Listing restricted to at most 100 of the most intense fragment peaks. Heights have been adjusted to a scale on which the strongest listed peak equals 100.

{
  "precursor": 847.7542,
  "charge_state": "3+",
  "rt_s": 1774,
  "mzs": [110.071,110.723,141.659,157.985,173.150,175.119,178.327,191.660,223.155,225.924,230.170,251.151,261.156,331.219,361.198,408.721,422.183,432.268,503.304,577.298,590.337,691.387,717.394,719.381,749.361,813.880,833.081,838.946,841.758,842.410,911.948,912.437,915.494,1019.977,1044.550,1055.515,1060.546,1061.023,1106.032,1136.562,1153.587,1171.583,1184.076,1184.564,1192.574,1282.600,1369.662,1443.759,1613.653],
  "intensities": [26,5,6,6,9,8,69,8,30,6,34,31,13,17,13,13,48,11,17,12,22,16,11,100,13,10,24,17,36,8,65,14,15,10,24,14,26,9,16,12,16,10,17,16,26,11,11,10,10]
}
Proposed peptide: (tmt)-TTASEPVEQSEATSK(tmt)DC(cam)SR
Match confidence: 99%
Chemical formula: C97[13C]8H175N27[15N]2O41S; Calculated monoisotopic mass: 2540.2430 Da; Mass error: -0.9 ppm; Explained intensity: 57%; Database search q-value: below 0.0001; Neutral mass: 2540.241 Da; Order taken from the database: P6-V7, S10-E11, A12-D16, C17-S18
Ions assigned: 175.119 y1, 230.170 whole tag, 331.219 b1, 422.183 y3, 432.268 b2, 503.304 b3, 577.298 y8^2, 590.337 b4, 691.387 a5, 719.381 b5, 749.361 y11^2, 813.880 y12^2, 841.758 prec-H2O^3, 911.948 y14^2, 915.494 b7, 1019.977 y16^2, 1044.550 b8, 1060.546 b16^2, 1106.032 y18^2, 1136.562 y8-NH3, 1153.587 y8, 1184.076 b18^2, 1369.662 y10

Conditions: Taxonomy: Homo sapiens. The sample: material: cultured cells. Proteins were cut into peptides with trypsin. Setup: Orbitrap Fusion Lumos, HCD.